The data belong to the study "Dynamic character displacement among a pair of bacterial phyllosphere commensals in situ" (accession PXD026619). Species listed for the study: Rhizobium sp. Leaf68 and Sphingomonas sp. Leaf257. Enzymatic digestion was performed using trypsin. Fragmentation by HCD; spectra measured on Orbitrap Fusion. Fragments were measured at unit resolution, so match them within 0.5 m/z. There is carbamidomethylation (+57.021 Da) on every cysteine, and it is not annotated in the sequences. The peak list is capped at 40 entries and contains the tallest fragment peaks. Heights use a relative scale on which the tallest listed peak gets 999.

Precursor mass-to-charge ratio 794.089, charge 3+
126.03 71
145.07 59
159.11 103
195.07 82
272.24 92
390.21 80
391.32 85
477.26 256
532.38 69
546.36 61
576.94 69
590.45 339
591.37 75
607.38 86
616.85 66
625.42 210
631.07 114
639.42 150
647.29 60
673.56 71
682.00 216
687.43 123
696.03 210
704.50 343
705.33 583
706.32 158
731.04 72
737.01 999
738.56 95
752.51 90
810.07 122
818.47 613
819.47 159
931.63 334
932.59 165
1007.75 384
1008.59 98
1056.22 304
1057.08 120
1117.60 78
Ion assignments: {"159.11": "Imm-W", "272.24": "y(3)-NH3", "390.21": "y(4)", "477.26": "y(5)", "546.36": "b(6)-NH3", "590.45": "y(6)", "591.37": "y(6) isotope", "687.43": "y(7)-H2O", "704.50": "y(19)+++", "705.33": "y(7)", "706.32": "y(7) isotope", "737.01": "y(20)+++", "818.47": "y(8)", "819.47": "y(8) isotope", "931.63": "y(9)", "932.59": "y(9) isotope", "1007.75": "y(18)++", "1056.22": "y(19)++", "1117.60": "y(10)"}
Proposed peptide: ATPPPVTDKENLWLLDLSTGGR [confident, 99%]
Chemical formula: C106H170N28O34
Intensity explained: 70%
Order not fixed by the main ion series: A1-T2, P5-L12, T19-R22